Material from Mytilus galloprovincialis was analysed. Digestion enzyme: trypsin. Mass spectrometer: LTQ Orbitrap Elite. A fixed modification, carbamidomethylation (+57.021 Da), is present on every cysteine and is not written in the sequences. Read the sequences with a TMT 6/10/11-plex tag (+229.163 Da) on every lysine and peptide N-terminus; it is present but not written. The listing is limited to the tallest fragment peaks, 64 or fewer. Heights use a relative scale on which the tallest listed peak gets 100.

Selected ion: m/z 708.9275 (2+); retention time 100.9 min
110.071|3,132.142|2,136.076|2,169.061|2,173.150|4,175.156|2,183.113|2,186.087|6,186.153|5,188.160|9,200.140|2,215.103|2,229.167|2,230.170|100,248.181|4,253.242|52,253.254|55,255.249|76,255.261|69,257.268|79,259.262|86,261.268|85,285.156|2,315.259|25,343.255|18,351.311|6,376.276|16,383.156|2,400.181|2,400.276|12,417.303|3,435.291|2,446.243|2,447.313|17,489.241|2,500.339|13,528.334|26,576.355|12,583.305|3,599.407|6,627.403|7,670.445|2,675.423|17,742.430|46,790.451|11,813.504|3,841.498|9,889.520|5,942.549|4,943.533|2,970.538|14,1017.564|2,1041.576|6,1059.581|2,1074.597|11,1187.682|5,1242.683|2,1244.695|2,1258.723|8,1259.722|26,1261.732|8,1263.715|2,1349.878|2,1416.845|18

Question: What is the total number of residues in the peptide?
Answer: It has 9 residues.

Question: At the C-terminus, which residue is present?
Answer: K, that is, lysine.

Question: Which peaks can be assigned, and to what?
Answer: 230.17 -> whole tag, 285.16 -> internal GQV, 315.26 -> a1, 343.26 -> b1, 376.28 -> y1, 400.18 -> internal GQVD, 400.28 -> b2, 447.31 -> y2, 500.34 -> a3, 528.33 -> b3, 576.36 -> y3, 599.41 -> a4, 627.40 -> b4, 675.42 -> y4, 742.43 -> b5, 790.45 -> y5, 813.50 -> a6, 841.50 -> b6, 889.52 -> y6, 942.55 -> a7, 970.54 -> b7, 1041.58 -> b8, 1074.60 -> y8, 1416.85 -> prec

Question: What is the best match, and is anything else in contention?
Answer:
1. LGQVDVEAK 0.99

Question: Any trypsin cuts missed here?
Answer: Zero.